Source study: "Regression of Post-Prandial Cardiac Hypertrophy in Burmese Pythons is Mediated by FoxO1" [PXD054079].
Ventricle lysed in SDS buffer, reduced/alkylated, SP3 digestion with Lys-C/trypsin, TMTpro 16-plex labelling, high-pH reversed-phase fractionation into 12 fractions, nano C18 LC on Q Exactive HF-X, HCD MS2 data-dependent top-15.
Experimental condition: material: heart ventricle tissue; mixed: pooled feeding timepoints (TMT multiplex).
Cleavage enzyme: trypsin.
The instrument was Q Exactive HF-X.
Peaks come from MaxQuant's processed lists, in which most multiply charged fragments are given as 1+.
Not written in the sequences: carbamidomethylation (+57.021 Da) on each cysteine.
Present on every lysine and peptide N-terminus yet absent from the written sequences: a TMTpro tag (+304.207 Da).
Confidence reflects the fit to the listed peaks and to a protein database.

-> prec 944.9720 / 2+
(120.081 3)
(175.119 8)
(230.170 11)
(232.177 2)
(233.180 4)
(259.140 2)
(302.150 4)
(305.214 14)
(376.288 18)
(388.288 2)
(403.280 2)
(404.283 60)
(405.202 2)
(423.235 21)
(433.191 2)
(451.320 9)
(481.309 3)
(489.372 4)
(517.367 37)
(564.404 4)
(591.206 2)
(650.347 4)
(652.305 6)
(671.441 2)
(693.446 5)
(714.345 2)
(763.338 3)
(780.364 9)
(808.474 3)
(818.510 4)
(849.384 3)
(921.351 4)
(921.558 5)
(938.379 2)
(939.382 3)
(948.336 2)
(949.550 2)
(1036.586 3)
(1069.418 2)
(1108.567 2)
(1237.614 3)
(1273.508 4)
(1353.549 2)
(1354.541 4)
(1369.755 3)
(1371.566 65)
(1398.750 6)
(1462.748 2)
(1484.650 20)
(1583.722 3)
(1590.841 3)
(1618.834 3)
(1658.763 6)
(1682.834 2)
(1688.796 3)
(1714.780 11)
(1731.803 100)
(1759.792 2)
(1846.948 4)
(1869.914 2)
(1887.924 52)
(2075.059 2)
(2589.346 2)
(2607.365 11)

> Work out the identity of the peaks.
175.119 (y1), 423.235 (y3), 652.305 (y6), 780.364 (y7), 404.283 (b1), 517.367 (b2), 671.441 (b4), 818.510 (b5), 949.550 (b6), 259.140 (y2-NH3), 763.338 (y7-NH3), 376.288 (a1), 489.372 (a2), 921.558 (a6), 302.150 (internal-PGF), 433.191 (internal-PGFM), 120.081 (immonium F), 305.214 (whole tag)

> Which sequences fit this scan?
VIPGFMCQGGDFTR
Assignment confidence: very high
Competing matches: none in contention